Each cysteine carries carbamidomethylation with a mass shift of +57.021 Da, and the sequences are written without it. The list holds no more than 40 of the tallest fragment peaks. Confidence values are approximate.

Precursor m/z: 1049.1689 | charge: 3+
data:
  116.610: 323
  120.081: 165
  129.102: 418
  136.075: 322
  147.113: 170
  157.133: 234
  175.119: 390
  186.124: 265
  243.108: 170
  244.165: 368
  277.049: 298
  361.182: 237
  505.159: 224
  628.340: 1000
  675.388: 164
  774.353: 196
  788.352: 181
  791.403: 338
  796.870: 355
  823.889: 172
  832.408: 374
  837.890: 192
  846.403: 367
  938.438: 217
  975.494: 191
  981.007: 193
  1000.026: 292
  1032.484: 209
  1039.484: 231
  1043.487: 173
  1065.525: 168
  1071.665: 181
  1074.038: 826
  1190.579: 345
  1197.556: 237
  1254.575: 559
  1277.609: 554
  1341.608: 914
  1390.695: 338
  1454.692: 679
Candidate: no reliable match

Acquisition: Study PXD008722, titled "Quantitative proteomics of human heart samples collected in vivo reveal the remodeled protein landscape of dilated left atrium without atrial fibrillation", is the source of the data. Taxon: Homo sapiens. The sample: material: right atrium biopsy; clinical group: mitral valve regurgitation; fraction: 11. Digest: trypsin. Spectra were recorded on Q Exactive using HCD fragmentation.